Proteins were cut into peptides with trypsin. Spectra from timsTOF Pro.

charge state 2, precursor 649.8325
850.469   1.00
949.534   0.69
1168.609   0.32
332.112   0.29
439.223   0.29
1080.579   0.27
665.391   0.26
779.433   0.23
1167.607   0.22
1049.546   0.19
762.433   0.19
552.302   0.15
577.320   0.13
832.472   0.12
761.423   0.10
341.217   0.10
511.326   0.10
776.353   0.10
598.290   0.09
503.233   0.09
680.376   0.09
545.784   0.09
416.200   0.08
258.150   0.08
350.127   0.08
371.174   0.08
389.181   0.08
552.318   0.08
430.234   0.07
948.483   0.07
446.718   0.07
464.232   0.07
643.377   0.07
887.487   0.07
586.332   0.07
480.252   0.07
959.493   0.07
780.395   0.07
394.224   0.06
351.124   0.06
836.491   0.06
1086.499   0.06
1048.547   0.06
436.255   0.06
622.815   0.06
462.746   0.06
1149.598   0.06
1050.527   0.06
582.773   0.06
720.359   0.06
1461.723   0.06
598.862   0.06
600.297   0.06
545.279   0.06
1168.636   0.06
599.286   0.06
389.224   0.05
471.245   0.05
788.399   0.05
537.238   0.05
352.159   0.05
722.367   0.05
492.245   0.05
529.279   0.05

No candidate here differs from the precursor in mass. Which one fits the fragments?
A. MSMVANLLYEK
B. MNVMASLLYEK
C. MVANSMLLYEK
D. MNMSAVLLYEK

A fits best. b and y ion matches: 9 for A, 4 for B, 6 for C and 4 for D.

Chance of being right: 99%
Fragment annotation:
- 258.150: y2-H2O
- 332.112: b3-H2O
- 341.217: internal-NLL
- 350.127: b3
- 416.200: internal-MVAN
- 439.223: y3
- 552.302: y4
- 665.391: y5
- 761.423: y6-H2O
- 779.433: y6
- 832.472: y7-H2O
- 850.469: y7
- 949.534: y8
- 1080.579: y9
- 1149.598: y10-H2O
- 1167.607: y10
- 1168.609: y10 iso1